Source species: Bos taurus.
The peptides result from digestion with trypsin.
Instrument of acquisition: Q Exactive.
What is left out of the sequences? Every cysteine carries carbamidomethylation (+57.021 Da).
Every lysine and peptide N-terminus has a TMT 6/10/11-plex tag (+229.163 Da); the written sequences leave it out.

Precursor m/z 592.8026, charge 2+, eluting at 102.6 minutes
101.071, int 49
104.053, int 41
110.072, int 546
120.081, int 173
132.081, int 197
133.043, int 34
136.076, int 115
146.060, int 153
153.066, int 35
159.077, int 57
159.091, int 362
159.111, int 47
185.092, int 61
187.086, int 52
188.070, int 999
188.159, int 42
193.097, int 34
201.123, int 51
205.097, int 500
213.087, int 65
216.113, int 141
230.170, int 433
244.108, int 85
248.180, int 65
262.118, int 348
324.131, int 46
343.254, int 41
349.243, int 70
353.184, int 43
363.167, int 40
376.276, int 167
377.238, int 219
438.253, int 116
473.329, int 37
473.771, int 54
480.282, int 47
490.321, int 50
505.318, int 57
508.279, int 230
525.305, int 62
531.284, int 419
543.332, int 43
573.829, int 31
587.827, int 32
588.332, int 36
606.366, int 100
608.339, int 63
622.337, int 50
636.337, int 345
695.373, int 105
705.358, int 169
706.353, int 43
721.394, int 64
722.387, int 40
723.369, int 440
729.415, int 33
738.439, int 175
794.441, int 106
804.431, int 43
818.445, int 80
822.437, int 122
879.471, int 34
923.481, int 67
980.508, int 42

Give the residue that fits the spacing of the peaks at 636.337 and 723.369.
Spacing 87.032 -> serine (S), residue mass 87.032.

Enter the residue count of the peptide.
The peptide is 8 residues long.

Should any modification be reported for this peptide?
No, nothing to report.

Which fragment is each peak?
y1 205.097
y2 262.118
y3 363.167
b1 377.238
b2 508.279
b3 636.337
b4 723.369
b5 822.437
b6 923.481
b7 980.508
y1-H2O 187.086
y2-H2O 244.108
b4-H2O 705.358
b5-H2O 804.431
a1 349.243
a2 480.282
a3 608.339
a4 695.373
a5 794.441
imm. Q 101.071
imm. M 104.053
imm. F 120.081
imm. W 159.091
tag ion 230.170

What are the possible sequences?
FMQSVTGW, probability 99%